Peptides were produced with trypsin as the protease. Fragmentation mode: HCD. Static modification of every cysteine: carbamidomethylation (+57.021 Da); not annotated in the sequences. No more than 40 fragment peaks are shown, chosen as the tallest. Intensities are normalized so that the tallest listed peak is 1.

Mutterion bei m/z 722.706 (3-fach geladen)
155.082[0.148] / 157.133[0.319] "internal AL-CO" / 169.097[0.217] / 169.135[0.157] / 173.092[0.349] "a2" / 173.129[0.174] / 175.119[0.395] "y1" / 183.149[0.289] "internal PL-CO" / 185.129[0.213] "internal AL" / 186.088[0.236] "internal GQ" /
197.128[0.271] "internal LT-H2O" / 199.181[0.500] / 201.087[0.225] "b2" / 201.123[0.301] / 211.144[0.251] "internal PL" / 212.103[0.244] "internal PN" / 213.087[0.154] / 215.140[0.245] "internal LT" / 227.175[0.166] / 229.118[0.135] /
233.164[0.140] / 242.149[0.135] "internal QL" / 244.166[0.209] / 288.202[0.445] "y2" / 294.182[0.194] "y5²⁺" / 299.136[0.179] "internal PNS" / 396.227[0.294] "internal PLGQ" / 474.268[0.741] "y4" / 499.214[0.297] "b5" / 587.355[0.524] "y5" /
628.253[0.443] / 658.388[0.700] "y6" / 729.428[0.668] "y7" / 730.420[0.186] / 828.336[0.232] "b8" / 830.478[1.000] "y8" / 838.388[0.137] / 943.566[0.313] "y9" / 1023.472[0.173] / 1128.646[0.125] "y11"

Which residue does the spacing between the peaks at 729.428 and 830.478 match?
With a residue mass of 101.048, threonine (T) matches the gap of 101.050.

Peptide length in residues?
21 amino acid residues.

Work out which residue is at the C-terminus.
R = arginine.

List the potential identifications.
{"AEPNSAEEPLGQLTAALGELR": "99%"}

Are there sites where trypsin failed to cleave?
No.